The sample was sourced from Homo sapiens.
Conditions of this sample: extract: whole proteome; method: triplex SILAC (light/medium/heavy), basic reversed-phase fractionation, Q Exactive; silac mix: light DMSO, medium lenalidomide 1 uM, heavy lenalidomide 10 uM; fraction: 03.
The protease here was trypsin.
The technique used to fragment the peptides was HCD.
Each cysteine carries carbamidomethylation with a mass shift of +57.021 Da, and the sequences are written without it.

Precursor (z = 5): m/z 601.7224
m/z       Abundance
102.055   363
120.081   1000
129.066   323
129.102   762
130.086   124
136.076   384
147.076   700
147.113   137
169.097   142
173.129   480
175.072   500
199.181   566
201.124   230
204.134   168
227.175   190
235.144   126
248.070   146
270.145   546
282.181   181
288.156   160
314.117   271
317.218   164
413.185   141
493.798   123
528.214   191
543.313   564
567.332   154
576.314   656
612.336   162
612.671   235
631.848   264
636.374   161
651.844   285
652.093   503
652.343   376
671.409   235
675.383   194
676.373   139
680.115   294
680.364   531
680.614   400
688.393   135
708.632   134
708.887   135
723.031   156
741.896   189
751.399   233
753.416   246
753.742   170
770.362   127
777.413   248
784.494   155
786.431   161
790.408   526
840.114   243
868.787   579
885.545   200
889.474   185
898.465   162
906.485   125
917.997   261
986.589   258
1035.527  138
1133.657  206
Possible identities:
* SSLLSCVSHAKPAIADYAFTTLKPELGK	99%
Mods: only the fixed ones
Formula: C135H218N34O41S
Theoretical neutral mass: 3003.5739 Da
Error: +0.6 ppm
Backbone bonds with an ion: 17 of 27
Protein's organism: Homo sapiens
Measured neutral mass: 3003.576 Da
Peak labels: immonium E (102.055), immonium F (120.081), y1-18 (129.102), y1-17 (130.086), immonium Y (136.076), a2 (147.076), y1 (147.113), internal PA (169.097), internal SL-28 (173.129), b2 (175.072), internal LL-28 (199.181), internal SL (201.124), y2 (204.134), internal LL (227.175), internal SC (248.070), b3-18 (270.145), internal PAI (282.181), b3 (288.156), y3 (317.218), y9^2 (493.798), y5 (543.313), y10^2 (567.332), y17^3 (612.336), y17^3 13C (612.671), y6 (671.409), y12-18^2 (675.383), y13^2 (741.896), y21^3 (753.416), y14^2 (777.413), y7 (784.494), y22^3 (786.431), y24^3 (868.787), y8 (885.545), y25^3 (906.485), y17^2 (917.997), y9 (986.589), y10 (1133.657)